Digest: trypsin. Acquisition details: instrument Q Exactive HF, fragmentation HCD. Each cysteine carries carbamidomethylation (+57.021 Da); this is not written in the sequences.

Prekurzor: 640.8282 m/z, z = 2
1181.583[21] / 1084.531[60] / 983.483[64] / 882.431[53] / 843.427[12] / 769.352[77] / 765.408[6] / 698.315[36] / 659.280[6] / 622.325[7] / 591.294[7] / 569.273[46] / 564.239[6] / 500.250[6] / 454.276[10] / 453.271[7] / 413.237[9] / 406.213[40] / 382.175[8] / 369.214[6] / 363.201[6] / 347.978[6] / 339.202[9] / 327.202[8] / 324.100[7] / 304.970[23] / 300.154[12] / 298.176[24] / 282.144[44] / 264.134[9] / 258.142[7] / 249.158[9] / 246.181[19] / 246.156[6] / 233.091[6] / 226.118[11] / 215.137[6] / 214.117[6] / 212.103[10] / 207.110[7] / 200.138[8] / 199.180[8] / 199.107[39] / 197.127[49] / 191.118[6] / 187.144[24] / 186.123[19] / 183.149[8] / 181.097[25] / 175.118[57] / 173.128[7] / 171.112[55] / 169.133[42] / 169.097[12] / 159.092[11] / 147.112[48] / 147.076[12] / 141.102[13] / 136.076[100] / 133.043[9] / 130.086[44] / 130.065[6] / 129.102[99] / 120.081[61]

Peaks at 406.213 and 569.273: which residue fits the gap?
The gap amounts to 163.060; the matching residue is tyrosine (Y) at residue mass 163.063.

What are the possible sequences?
1) VPTTLAEYCVK (confident, 99%)

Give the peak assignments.
129.10 y1-H2O
130.09 y1-NH3
133.04 immonium C(cam)
136.08 immonium Y
147.11 y1
169.13 a2
171.11 PT-CO internal
181.10 PT-H2O internal
187.14 TL-CO internal
197.13 b2
199.11 PT internal
215.14 TL internal
246.18 y2
282.14 PTT-H2O internal
298.18 b3
300.15 PTT internal
324.10 YC internal
406.21 y3
413.24 PTTL internal
569.27 y4
591.29 y10++
698.32 y5
769.35 y6
882.43 y7
983.48 y8
1084.53 y9
1181.58 y10

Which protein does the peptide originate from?
Ubiquitin-conjugating enzyme E2 R1 (Cdc34, Q8CFI2), residues 183 to 193 (shared; other genes: 1).

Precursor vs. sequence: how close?
Referenced to the computed m/z of 640.8314, the error is -5.0 ppm.